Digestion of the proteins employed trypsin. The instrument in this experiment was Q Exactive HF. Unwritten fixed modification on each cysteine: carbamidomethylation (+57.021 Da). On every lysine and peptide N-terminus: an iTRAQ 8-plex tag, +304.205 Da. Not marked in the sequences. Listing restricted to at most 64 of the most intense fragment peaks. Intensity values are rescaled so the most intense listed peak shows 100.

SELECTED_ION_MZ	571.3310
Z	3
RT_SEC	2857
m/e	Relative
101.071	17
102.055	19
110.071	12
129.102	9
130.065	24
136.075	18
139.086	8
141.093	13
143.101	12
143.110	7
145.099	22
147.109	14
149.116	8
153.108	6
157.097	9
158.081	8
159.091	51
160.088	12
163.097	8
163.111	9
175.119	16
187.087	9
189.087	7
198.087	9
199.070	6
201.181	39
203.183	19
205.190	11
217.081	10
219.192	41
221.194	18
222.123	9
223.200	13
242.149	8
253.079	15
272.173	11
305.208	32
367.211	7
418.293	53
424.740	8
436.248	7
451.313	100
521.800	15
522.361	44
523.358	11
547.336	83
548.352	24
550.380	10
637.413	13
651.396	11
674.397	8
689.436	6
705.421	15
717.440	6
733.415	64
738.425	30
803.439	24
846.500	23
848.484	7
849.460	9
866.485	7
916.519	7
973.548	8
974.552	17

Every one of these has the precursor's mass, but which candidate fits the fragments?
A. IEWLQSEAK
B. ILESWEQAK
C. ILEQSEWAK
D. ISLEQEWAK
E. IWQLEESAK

A, that is, IEWLQSEAK. Count of matched b and y ions: 9 for A, 3 for B, 3 for C, 3 for D and 5 for E.

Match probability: 99%
Fragment annotation: 101.071 immonium Q | 102.055 immonium E | 159.091 immonium W | 189.087 int SE-CO | 199.070 int SE-H2O | 217.081 int SE | 242.149 int LQ | 418.293 b1 | 424.740 y5-H2O²⁺ | 451.313 y1 | 547.336 b2 | 651.396 y3 | 705.421 a3 | 733.415 b3 | 738.425 y4 | 846.500 b4 | 848.484 y5-H2O | 849.460 y5-NH3 | 866.485 y5 | 974.552 b5